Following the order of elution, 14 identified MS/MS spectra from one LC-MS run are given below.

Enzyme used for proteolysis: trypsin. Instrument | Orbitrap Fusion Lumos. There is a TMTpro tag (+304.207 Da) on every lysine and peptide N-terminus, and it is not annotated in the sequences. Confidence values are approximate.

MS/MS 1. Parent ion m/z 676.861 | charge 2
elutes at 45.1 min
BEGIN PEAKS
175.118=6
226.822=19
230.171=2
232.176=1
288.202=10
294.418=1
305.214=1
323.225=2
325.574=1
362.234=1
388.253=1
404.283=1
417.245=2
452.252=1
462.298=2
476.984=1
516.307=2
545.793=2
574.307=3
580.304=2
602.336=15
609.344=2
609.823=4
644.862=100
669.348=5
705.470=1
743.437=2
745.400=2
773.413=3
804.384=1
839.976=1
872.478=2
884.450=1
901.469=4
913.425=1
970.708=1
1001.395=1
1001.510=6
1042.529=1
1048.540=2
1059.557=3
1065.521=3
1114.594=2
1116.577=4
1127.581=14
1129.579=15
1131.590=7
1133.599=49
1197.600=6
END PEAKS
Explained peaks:
| m/z | ion |
|---|---|
| 175.12 | y1 |
| 288.20 | y2 |
| 305.21 | tag ion |
| 417.25 | y3 |
| 452.25 | b1 |
| 516.31 | b2-CH4SO |
| 580.30 | b2 |
| 644.86 | parent-CH4SO^2+ |
| 743.44 | b4-CH4SO |
| 773.41 | y6 |
| 872.48 | b5-CH4SO |
| 884.45 | y7-NH3 |
| 901.47 | y7 |
| 1065.52 | b6 |
Candidate: M[Oxidation]QLNEELR [good]
Modified residues: oxidation on M1

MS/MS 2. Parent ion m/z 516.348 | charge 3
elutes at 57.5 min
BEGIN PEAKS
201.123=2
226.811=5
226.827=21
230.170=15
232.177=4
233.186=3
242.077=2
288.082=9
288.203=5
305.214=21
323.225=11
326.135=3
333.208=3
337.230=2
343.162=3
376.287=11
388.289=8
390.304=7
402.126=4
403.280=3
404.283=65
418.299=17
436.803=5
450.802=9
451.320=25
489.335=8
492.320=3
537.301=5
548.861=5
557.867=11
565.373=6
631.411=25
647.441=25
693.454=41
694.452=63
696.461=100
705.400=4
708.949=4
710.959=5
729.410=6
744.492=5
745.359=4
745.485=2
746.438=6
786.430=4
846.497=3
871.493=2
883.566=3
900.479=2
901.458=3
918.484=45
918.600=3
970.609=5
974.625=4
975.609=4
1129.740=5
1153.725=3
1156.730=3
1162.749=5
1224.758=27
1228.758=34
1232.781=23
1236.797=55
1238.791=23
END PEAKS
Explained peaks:
| m/z | ion |
|---|---|
| 305.21 | tag ion |
| 390.30 | a1 |
| 418.30 | b1 |
| 450.80 | b6^2+ |
| 451.32 | y1 |
| 489.34 | b2 |
| 548.86 | b8^2+ |
| 565.37 | y8^2+ |
| 647.44 | y3 |
| 744.49 | b5 |
| 883.57 | b6-NH3 |
| 1129.74 | y8 |
Candidate: IALAARPVK [good]
Modified residues: only the fixed ones

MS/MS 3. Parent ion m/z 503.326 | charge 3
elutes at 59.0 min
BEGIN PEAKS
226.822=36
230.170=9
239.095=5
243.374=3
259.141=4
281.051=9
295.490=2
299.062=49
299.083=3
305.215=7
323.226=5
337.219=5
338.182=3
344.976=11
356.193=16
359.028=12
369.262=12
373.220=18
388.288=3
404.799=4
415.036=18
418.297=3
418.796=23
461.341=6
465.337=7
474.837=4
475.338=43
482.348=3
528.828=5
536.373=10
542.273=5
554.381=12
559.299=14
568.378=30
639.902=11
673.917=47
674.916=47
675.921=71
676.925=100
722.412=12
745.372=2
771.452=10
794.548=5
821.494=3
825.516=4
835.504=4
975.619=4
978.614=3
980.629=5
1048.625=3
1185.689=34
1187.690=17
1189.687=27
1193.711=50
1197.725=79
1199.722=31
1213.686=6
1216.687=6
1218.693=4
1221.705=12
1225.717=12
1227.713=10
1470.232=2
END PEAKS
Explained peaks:
| m/z | ion |
|---|---|
| 259.14 | y2-NH3 |
| 305.22 | tag ion |
| 356.19 | y3-NH3 |
| 369.26 | b1^2+ |
| 373.22 | y3 |
| 418.80 | b2^2+ |
| 475.34 | b3^2+ |
| 542.27 | y4-NH3 |
| 559.30 | y4 |
| 568.38 | b4^2+ |
| 771.45 | y6 |
Candidate: KVIWPTR [good]
Modified residues: only the fixed ones

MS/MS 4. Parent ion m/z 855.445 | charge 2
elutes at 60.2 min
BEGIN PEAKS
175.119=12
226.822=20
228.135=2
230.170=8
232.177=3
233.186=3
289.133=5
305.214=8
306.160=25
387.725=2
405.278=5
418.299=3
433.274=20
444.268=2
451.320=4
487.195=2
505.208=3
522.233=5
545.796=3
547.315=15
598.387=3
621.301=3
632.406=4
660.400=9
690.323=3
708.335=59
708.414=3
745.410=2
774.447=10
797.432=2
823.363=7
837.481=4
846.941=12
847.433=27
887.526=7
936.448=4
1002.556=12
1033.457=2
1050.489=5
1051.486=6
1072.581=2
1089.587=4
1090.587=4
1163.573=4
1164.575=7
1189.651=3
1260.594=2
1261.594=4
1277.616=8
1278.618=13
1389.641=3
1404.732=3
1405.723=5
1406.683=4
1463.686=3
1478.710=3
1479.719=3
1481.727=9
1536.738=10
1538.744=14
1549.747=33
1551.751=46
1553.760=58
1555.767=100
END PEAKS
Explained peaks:
| m/z | ion |
|---|---|
| 175.12 | y1 |
| 289.13 | y2-NH3 |
| 305.21 | tag ion |
| 306.16 | y2 |
| 405.28 | a1 |
| 433.27 | b1 |
| 505.21 | y4-NH3 |
| 522.23 | y4 |
| 547.32 | b2 |
| 621.30 | y5 |
| 632.41 | a3 |
| 660.40 | b3 |
| 690.32 | y6-H2O |
| 708.34 | y6 |
| 774.45 | b4 |
| 823.36 | y7 |
| 887.53 | b5 |
| 936.45 | y8 |
| 1002.56 | b6 |
| 1033.46 | y9-NH3 |
| 1050.49 | y9 |
| 1051.49 | y9 iso1 |
| 1089.59 | b7 |
| 1090.59 | b7 iso1 |
| 1163.57 | y10 |
| 1260.59 | y11-NH3 |
| 1277.62 | y11 |
| 1404.73 | b10 |
Candidate: QNLNIDSVSEMR [firm]
Modified residues: only the fixed ones

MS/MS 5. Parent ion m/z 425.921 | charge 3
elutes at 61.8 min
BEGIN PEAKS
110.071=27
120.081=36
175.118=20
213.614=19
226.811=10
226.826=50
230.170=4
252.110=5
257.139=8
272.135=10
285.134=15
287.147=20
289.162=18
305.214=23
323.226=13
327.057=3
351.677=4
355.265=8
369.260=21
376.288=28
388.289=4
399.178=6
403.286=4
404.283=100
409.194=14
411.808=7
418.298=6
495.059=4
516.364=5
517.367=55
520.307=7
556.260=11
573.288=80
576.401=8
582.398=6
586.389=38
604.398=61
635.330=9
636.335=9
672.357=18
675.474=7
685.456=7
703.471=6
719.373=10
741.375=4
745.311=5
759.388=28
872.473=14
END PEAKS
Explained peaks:
| m/z | ion |
|---|---|
| 110.07 | immonium H |
| 120.08 | immonium F |
| 175.12 | y1 |
| 213.61 | y3^2+ |
| 252.11 | int HN |
| 257.14 | int FH-CO |
| 272.14 | y2-NH3 |
| 285.13 | int FH |
| 287.15 | y4^2+ |
| 289.16 | y2 |
| 305.21 | tag ion |
| 376.29 | a1 |
| 399.18 | int FHN |
| 404.28 | b1 |
| 409.19 | y3-NH3 |
| 517.37 | b2 |
| 556.26 | y4-NH3 |
| 573.29 | y4 |
| 576.40 | a3 |
| 586.39 | b3-H2O |
| 604.40 | b3 |
| 672.36 | y5 |
| 675.47 | a4 |
| 685.46 | b4-H2O |
| 703.47 | b4 |
| 741.38 | y6-H2O |
| 759.39 | y6 |
| 872.47 | y7 |
Candidate: VLSVFHNR [firm]
Modified residues: only the fixed ones

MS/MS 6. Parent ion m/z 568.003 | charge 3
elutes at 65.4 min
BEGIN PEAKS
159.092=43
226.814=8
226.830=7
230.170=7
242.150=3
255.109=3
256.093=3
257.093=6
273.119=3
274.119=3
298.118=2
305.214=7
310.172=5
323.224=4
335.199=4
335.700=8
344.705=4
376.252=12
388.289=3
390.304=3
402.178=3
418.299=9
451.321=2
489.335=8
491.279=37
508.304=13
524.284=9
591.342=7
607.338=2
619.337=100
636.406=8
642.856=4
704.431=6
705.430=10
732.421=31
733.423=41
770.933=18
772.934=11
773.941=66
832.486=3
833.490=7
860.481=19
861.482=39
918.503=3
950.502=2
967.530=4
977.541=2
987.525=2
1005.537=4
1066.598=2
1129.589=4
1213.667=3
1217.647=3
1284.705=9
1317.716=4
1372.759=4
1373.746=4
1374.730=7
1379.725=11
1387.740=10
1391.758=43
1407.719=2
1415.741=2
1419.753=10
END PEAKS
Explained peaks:
| m/z | ion |
|---|---|
| 273.12 | y2-NH3 |
| 305.21 | tag ion |
| 390.30 | a1 |
| 418.30 | b1 |
| 489.34 | b2 |
| 607.34 | y7^2+ |
| 636.41 | b3 |
| 642.86 | y8^2+ |
| 832.49 | b5-NH3 |
| 950.50 | y5-NH3 |
| 967.53 | y5 |
| 1066.60 | y6 |
| 1213.67 | y7 |
| 1284.71 | y8 |
Candidate: IAFVNKMDR [good]
Modified residues: only the fixed ones

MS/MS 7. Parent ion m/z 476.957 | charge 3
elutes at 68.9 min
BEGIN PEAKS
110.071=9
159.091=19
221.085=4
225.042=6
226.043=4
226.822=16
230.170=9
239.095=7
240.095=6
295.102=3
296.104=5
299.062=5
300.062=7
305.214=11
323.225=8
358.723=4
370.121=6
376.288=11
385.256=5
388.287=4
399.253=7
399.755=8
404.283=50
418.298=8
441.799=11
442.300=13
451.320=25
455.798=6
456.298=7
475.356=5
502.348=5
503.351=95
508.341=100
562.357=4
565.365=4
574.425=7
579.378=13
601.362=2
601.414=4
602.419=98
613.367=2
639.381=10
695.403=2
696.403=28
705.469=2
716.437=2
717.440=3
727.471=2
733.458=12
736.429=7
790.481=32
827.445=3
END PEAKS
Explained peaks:
| m/z | ion |
|---|---|
| 305.21 | tag ion |
| 376.29 | a1 |
| 404.28 | b1 |
| 451.32 | y1 |
| 475.36 | a2 |
| 503.35 | b2 |
| 508.34 | y2 |
| 574.43 | a3 |
| 602.42 | b3 |
| 639.38 | y3 |
| 696.40 | y4 |
| 705.47 | a4 |
| 733.46 | b4 |
| 790.48 | b5 |
| 827.45 | y5 |
Candidate: VVVMGMGK [firm]
Modified residues: only the fixed ones

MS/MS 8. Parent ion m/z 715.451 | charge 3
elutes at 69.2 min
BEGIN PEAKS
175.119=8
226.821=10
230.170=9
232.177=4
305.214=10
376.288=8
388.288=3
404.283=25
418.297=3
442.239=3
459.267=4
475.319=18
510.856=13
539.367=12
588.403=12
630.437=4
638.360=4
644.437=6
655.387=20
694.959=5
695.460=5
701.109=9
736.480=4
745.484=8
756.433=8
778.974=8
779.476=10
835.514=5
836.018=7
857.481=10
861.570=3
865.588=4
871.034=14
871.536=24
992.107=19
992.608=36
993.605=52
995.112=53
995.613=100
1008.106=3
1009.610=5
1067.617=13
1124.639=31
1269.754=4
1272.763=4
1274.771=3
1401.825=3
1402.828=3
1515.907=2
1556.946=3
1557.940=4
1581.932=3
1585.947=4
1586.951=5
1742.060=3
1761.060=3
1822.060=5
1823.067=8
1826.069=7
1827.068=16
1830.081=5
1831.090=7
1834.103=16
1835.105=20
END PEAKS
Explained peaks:
| m/z | ion |
|---|---|
| 175.12 | y1 |
| 305.21 | tag ion |
| 376.29 | a1 |
| 404.28 | b1 |
| 442.24 | y5-NH3 |
| 459.27 | y5 |
| 475.32 | b2 |
| 510.86 | b4^2+ |
| 539.37 | b5^2+ |
| 588.40 | b3 |
| 638.36 | y7-NH3 |
| 644.44 | b7^2+ |
| 655.39 | y7 |
| 694.96 | b8^2+ |
| 695.46 | b8^2+ iso1 |
| 736.48 | b9-H2O^2+ |
| 745.48 | b9^2+ |
| 756.43 | y8 |
| 778.97 | y13^2+ |
| 779.48 | y13^2+ iso1 |
| 835.51 | y14^2+ |
| 836.02 | y14^2+ iso1 |
| 857.48 | y9 |
| 871.03 | y15^2+ |
| 871.54 | y15^2+ iso1 |
| 1067.62 | y11 |
| 1124.64 | y12 |
| 1556.95 | y13 |
| 1557.94 | y13 iso1 |
Candidate: VAIKGPLTTPVGGGIR [firm]
Modified residues: only the fixed ones

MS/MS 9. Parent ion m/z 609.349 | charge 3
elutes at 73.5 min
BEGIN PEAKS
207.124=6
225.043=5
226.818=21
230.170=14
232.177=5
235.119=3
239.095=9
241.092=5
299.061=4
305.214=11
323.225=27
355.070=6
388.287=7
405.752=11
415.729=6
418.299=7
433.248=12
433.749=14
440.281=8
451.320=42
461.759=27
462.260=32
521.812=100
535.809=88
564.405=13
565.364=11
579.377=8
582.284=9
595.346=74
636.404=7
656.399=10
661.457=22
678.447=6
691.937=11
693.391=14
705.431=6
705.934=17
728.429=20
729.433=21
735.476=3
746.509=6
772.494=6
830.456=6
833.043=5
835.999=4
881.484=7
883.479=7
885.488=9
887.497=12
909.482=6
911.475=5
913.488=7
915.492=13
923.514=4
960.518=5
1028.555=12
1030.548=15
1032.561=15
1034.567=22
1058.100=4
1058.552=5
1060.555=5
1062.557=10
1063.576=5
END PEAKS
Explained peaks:
| m/z | ion |
|---|---|
| 305.21 | tag ion |
| 405.75 | y4^2+ |
| 415.73 | b5^2+ |
| 451.32 | y1 |
| 564.41 | y2 |
| 582.28 | b7^2+ |
| 693.39 | b4 |
| 746.51 | y4-CH4SO |
| 830.46 | b5 |
Candidate: GMLSHWM[Oxidation]VIK [good]
Modified residues: oxidation on M7

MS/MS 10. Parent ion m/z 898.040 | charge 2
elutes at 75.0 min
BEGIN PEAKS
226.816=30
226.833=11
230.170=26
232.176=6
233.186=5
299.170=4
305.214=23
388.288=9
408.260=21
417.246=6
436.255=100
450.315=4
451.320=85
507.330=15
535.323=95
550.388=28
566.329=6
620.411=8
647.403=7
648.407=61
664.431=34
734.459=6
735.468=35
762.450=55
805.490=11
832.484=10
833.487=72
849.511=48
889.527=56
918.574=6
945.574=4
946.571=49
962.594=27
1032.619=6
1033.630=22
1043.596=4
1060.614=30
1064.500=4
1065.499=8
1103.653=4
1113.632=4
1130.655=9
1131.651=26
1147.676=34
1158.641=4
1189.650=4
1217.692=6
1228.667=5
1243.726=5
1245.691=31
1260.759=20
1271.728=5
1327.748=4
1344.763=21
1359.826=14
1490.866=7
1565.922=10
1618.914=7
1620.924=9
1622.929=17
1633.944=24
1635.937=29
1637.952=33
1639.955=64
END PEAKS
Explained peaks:
| m/z | ion |
|---|---|
| 299.17 | int INA |
| 305.21 | tag ion |
| 408.26 | a1 |
| 436.26 | b1 |
| 451.32 | y1 |
| 507.33 | a2 |
| 535.32 | b2 |
| 550.39 | y2 |
| 620.41 | a3 |
| 647.40 | y3-NH3 |
| 648.41 | b3 |
| 664.43 | y3 |
| 734.46 | a4 |
| 735.47 | y4 |
| 762.45 | b4 |
| 805.49 | a5 |
| 832.48 | y5-NH3 |
| 833.49 | b5 |
| 849.51 | y5 |
| 889.53 | parent-NH3^2+ |
| 918.57 | a6 |
| 945.57 | y6-NH3 |
| 946.57 | b6 |
| 962.59 | y6 |
| 1032.62 | a7 |
| 1033.63 | y7 |
| 1043.60 | b7-NH3 |
| 1060.61 | b7 |
| 1103.65 | a8 |
| 1113.63 | b8-H2O |
| 1130.66 | y8-NH3 |
| 1131.65 | b8 |
| 1147.68 | y8 |
| 1217.69 | a9 |
| 1228.67 | b9-NH3 |
| 1243.73 | y9-NH3 |
| 1245.69 | b9 |
| 1260.76 | y9 |
| 1344.76 | b10 |
| 1359.83 | y10 |
Candidate: MVINALNANVK [firm]
Modified residues: only the fixed ones

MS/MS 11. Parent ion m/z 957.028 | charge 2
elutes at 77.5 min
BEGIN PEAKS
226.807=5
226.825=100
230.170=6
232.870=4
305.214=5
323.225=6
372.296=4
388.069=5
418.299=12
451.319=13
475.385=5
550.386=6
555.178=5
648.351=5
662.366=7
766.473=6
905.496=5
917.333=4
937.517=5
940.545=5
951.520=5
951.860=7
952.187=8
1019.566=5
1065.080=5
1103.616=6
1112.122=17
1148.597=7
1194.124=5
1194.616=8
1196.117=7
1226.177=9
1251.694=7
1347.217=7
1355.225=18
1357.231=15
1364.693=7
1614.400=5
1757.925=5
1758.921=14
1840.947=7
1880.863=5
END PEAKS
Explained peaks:
| m/z | ion |
|---|---|
| 305.21 | tag ion |
| 418.30 | b1 |
| 451.32 | y1 |
| 550.39 | y2 |
| 662.37 | b3 |
| 766.47 | y4 |
| 1251.69 | y8 |
Candidate: LEDGWIESEVK [good]
Modified residues: only the fixed ones

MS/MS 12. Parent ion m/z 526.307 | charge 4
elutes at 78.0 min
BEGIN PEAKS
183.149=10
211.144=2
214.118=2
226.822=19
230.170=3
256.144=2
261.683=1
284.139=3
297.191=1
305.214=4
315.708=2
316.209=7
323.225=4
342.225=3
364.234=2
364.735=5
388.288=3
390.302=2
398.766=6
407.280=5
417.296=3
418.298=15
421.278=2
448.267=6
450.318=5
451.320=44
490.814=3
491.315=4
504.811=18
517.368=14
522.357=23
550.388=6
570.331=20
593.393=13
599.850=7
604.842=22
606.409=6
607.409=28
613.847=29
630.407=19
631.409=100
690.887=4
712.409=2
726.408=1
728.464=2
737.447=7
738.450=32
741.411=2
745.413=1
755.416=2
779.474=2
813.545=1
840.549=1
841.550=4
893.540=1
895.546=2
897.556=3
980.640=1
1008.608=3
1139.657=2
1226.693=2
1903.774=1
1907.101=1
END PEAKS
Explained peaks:
| m/z | ion |
|---|---|
| 261.68 | y2^2+ |
| 305.21 | tag ion |
| 448.27 | b5^2+ |
| 451.32 | y1 |
| 504.81 | b6^2+ |
| 522.36 | y2 |
| 570.33 | b7^2+ |
| 593.39 | y3 |
| 604.84 | b8-H2O^2+ |
| 613.85 | b8^2+ |
| 755.42 | b10^2+ |
| 779.47 | y4 |
| 1008.61 | b6 |
| 1139.66 | b7 |
| 1226.69 | b8 |
Candidate: RYLGTIMSPWAAK [firm]
Modified residues: only the fixed ones

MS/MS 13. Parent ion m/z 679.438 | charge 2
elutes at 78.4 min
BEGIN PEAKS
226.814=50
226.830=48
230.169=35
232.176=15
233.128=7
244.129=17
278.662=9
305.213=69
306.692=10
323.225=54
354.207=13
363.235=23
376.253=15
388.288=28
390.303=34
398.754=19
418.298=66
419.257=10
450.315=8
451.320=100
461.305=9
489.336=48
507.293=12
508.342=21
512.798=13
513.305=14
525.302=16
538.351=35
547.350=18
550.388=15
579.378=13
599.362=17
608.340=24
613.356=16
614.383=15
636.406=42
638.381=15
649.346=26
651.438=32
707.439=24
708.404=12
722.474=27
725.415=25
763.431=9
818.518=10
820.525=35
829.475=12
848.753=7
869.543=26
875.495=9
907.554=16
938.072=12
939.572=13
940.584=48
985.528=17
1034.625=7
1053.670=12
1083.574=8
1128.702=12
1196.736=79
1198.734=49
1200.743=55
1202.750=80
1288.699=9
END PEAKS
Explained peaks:
| m/z | ion |
|---|---|
| 305.21 | tag ion |
| 390.30 | a1 |
| 418.30 | b1 |
| 451.32 | y1 |
| 489.34 | b2 |
| 538.35 | y2 |
| 636.41 | b3 |
| 651.44 | y3 |
| 707.44 | b4 |
| 722.47 | y4 |
| 820.53 | b5 |
| 869.54 | y5 |
| 907.55 | b6 |
| 940.58 | y6 |
Candidate: LAFALSK [firm]
Modified residues: only the fixed ones

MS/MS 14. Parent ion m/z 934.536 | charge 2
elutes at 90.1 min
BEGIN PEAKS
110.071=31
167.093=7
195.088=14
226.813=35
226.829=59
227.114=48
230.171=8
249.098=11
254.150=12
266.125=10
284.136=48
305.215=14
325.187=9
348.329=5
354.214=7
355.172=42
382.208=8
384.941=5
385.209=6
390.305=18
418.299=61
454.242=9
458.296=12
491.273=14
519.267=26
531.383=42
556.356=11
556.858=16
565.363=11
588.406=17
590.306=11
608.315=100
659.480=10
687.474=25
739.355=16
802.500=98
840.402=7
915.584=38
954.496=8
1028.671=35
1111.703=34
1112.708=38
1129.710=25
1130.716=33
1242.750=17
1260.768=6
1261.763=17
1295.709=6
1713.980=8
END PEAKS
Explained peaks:
| m/z | ion |
|---|---|
| 110.07 | immonium H |
| 167.09 | int GH-CO |
| 195.09 | int GH |
| 227.11 | y2 |
| 254.15 | int PGV |
| 266.13 | y3-H2O |
| 284.14 | y3 |
| 305.22 | tag ion |
| 325.19 | int PGVA |
| 355.17 | y4 |
| 382.21 | int PGVAG |
| 385.21 | int IGVD |
| 390.31 | a1 |
| 418.30 | b1 |
| 454.24 | y5 |
| 519.27 | int PGVAGH |
| 531.38 | b2 |
| 588.41 | b3 |
| 608.32 | y7 |
| 659.48 | a4 |
| 687.47 | b4 |
| 739.36 | y8 |
| 802.50 | b5 |
| 840.40 | y9 |
| 915.58 | b6 |
| 1028.67 | b7 |
| 1111.70 | b8-H2O |
| 1112.71 | b8-H2O iso1 |
| 1129.71 | b8 |
| 1130.72 | b8 iso1 |
| 1242.75 | b9-H2O |
| 1260.77 | b9 |
Candidate: LIGVDILTMPGVAGHA [firm]
Modified residues: only the fixed ones